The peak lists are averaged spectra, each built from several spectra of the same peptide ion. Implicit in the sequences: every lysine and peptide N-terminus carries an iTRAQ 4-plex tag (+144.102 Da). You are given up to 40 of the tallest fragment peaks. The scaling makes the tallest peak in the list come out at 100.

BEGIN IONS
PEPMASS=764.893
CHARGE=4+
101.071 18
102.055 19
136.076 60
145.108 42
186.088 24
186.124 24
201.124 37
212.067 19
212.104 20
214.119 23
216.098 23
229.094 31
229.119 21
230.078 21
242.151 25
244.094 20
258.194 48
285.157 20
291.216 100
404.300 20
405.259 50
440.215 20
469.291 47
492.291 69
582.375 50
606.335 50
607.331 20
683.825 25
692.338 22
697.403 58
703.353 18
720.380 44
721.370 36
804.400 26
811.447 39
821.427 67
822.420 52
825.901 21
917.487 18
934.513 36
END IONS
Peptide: LPNLDNTNNNEANVVDIQLTNNSNK
Estimated confidence: 99%
Runners-up: none close
Bond coverage: 12 of 24
Fragment annotation: immonium Q (101.071), immonium E (102.055), cleaved tag (145.108), AN internal (186.088), NV-28 internal (186.124), LD-28 internal (201.124), PN internal (212.104), NV internal (214.119), NT internal (216.098), NN internal (229.094), LD internal (229.119), DN internal (230.078), IQ internal (242.151), NE internal (244.094), b1 (258.194), ANV internal (285.157), y1 (291.216), y2 (405.259), PNLD internal (440.215), b3 (469.291), y3 (492.291), b4 (582.375), y4 (606.335), y4+i (607.331), b5 (697.403), y5-17 (703.353), y5 (720.380), y6-17 (804.400), b6 (811.447), y6 (821.427), y6+i (822.420), y7-17 (917.487), y7 (934.513)

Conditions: The sample was sourced from Plasmodium falciparum. Fragmentation method: HCD.